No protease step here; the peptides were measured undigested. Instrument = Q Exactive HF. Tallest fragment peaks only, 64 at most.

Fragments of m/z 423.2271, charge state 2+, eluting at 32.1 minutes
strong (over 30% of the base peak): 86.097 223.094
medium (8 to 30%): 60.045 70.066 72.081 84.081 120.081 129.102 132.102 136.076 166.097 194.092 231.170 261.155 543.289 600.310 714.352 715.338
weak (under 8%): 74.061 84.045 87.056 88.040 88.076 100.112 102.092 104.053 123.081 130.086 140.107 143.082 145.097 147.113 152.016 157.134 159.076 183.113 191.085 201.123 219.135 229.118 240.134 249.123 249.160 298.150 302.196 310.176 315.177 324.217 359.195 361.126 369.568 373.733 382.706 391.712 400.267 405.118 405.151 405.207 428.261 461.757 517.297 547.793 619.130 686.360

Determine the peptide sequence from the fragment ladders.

The 2+ precursor at m/z 423.2271 corresponds to a neutral mass of 844.440 Da.

In the b series, reading runs from the N-terminus and begins at a proton (1.007):
b2 159.076: +158.069 = a gap consistent with A + S, or G + T
b3 315.177: +156.101 = R
b4 428.261: +113.084 = L/I
b5 543.289: +115.028 = D
b6 600.310: +57.021 = G
b7 714.352: +114.042 = N
(MH+ - H2O) less the final b ion: 113.08 = L/I

The steps fix [158.069]RLDGNL, where a mass stands for residues that they leave open. L = Leu or Ile.

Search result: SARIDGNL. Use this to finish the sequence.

The gap of 158.069 is SA, calculated 158.069.
Total: 844.440 Da calculated, 844.440 Da from the precursor.

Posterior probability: 99%
Explained peaks: 86.097: imm. L/I; 132.102: y1; 714.352: b7; 543.289: b5; 60.045: a1; 600.310: b6; 87.056: imm. N; 315.177: b3; 159.076: b2; 88.040: imm. D; 686.360: a7; 229.118: y2-NH3; 428.261: b4; 400.267: a4; 298.150: b3-NH3